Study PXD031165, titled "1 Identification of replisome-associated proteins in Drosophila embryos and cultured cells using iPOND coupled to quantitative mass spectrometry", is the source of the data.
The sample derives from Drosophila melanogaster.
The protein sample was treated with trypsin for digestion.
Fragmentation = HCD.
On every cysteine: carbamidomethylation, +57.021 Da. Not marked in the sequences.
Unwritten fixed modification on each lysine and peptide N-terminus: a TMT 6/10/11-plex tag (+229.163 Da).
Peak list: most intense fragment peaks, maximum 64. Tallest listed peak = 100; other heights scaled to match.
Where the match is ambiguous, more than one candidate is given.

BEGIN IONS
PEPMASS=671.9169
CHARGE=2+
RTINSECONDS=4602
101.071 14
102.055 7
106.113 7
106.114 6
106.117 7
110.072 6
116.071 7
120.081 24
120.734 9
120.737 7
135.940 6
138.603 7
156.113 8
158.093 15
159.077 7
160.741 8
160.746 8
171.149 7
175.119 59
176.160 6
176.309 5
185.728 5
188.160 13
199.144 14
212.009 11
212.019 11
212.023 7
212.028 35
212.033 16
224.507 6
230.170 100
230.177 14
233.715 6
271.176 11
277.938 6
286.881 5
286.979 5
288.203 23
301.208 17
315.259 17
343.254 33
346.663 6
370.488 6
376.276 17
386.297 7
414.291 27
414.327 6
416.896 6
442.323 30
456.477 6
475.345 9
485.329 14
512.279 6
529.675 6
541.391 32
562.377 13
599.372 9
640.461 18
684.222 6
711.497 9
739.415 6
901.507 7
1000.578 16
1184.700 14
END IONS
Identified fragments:
| m/z | ion |
|---|---|
| 230.170 | intact tag |
| 175.119 | y1+ |
| 343.254 | b1+ |
| 541.391 | b3+ |
| 442.323 | b2+ |
| 288.203 | y2+ |
| 640.461 | b4+ |
| 315.259 | a1+ |
| 1000.578 | y9+ |
| 158.093 | y1-NH3+ |
| 101.071 | Imm-Q |
| 271.176 | y2-NH3+ |
| 711.497 | b5+ |
| 901.507 | y8+ |
| 102.055 | Imm-E |
| 414.327 | a2+ |
Hits:
- LVVVASQELR 0.99
Matched intensity: 46% | Bond coverage: 7 of 9